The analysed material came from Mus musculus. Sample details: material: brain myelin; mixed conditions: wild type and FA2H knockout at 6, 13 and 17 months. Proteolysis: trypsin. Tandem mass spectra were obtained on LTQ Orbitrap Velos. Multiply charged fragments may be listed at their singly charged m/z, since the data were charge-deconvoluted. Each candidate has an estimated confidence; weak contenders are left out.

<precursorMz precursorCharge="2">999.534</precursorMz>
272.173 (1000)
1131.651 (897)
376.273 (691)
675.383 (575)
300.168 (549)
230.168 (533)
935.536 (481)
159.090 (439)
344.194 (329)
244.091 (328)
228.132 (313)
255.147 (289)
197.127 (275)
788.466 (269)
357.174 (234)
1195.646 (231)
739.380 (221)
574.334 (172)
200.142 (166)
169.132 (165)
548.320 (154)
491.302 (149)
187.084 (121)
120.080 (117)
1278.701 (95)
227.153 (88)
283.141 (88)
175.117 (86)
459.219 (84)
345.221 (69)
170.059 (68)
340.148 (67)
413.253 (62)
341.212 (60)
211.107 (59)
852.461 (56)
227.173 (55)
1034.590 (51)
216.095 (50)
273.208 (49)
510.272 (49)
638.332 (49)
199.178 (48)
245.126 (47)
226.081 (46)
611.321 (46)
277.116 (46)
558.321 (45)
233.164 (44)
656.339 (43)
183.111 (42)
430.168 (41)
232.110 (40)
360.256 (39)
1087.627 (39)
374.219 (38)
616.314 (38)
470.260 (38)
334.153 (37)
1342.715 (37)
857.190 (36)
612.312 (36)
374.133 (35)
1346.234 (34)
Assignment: WLLNEFPVFITM(ox)DK(tmt)
ID confidence: 0.99
PTMs: oxidation on M12 and a TMT 6/10/11-plex tag on K14 | Elemental formula: C93[13C]4H145N18[15N]O24S | Bond coverage: 9 of 13 | Protein match: Contactin-1 (Cntn1, P12960) | Position in protein: 172-185 | Species: Mus musculus | Neutral mass: 1997.053 Da
Peak assignments: imm(F) 120.080 | imm(W) 159.090 | intact tag 230.168 | a2 272.173 | b2 300.168 | internal FPV 344.194 | internal LNE 357.174 | y1 376.273 | b3 413.253 | internal LLNE 470.260 | y2 491.302 | b4-NH3 510.272 | internal PVFIT 558.321 | y3-CH4SO 574.334 | y3 638.332 | b5 656.339 | y4-CH4SO 675.383 | y4 739.380 | y5-CH4SO 788.466 | y5 852.461 | y6-CH4SO 935.536 | y8-CH4SO 1131.651 | y8 1195.646 | y9 1342.715